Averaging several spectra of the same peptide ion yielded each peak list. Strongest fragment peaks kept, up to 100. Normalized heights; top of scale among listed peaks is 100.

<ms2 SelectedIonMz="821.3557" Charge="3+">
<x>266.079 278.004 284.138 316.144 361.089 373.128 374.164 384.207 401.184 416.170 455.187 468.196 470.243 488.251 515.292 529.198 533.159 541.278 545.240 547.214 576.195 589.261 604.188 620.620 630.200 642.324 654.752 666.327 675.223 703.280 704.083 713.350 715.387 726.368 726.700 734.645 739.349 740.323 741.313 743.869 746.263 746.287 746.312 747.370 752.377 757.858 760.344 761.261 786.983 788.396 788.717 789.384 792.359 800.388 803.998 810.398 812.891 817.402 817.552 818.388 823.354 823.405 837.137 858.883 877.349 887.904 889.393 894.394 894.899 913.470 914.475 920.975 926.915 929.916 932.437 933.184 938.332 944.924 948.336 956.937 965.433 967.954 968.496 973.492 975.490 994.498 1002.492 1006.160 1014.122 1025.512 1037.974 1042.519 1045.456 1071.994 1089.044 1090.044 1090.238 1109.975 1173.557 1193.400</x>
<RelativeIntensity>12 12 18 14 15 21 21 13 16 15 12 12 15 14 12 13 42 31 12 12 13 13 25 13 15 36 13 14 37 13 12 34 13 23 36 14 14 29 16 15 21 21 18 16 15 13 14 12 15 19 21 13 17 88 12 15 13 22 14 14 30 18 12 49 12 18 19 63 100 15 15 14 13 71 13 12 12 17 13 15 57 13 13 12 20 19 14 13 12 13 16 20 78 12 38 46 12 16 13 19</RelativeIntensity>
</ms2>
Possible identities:
1. GDAEC[Carbamidomethyl]AAAW[Oxidation]DEVEELSATASHAR | near certain, 99%
Chemical formula: C100H152N30O41S; Calculated monoisotopic mass: 2461.0452 Da; Intensity explained: 43%; Order not fixed by the main ion series: G1-A3, D10-E13, S20-R23
Ions assigned:
| m/z | ion |
|---|---|
| 894.899 | y16++ M+1 |
| 800.388 | y8 |
| 1045.456 | y19++ |
| 929.916 | y17++ |
| 894.394 | y16++ |
| 965.433 | y18++ |
| 858.883 | y15++ |
| 533.159 | b5 |
| 675.223 | b7 |
| 642.324 | y6 |
| 713.350 | y7 |
| 541.278 | y5 |
| 740.323 | y20+++ |
| 604.188 | b6 |
| 373.128 | b4 |
| 746.263 | b8 |
| 1042.519 | y10 |
| 1109.975 | y20++ |
| 470.243 | y4 |
| 914.475 | y9 M+1 |
| 956.937 | y18-NH3++ |
| 913.470 | y9 |
| 948.336 | b9 |
| 757.858 | y14++ |
| 576.195 | a6 |

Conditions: In terms of species, the sample is from Zea mays. Fragmentation = CID.